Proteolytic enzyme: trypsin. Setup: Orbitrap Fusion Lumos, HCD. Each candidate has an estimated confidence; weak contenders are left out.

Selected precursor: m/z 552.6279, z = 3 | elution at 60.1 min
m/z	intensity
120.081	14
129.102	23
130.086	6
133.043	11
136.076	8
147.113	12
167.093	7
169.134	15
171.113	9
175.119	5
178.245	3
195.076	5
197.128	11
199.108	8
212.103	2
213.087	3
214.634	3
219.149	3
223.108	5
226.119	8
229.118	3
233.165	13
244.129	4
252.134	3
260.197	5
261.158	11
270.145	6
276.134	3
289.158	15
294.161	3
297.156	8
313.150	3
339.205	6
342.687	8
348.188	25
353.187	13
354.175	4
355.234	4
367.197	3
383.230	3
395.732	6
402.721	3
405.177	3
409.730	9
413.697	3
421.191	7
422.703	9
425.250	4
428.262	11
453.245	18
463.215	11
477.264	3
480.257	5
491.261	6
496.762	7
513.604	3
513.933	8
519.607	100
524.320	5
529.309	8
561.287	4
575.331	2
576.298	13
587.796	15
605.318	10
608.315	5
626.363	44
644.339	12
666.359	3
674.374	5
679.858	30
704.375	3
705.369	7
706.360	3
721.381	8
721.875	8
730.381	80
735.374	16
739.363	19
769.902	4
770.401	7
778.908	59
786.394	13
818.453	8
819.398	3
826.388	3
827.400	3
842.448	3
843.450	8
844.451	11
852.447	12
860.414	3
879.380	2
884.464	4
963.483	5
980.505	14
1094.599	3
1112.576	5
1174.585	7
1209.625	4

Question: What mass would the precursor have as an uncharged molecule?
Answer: 1654.862 Da, obtained as 3 × (m/z − 1.00728).

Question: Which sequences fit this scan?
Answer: VPTAIH[Carbamidomethyl]QLYLDSNK
Probability: 90%

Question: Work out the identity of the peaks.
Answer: 129.102 (y1-18) | 130.086 (y1-17) | 136.076 (Y immonium) | 147.113 (y1) | 169.134 (a2) | 171.113 (PT-28 internal) | 197.128 (b2) | 199.108 (PT internal) | 223.108 (y4-18^2+) | 229.118 (LD internal) | 244.129 (y2-17) | 252.134 (PTA-18 internal) | 261.158 (y2) | 270.145 (PTA internal) | 348.188 (y3) | 383.230 (PTAI internal) | 402.721 (b7^2+) | 463.215 (y4) | 480.257 (TAIH[Carbamidomethyl] internal) | 519.607 (y13^3+) | 576.298 (y5) | 587.796 (y9^2+) | 644.339 (y10^2+) | 679.858 (y11^2+) | 705.369 (PTAIH[Carbamidomethyl]Q internal) | 721.381 (y12-18^2+) | 721.875 (y12-17^2+) | 730.381 (y12^2+) | 739.363 (y6) | 769.902 (y13-18^2+) | 770.401 (y13-17^2+) | 778.908 (y13^2+) | 852.447 (y7) | 963.483 (y8-17) | 980.505 (y8) | 1174.585 (y9)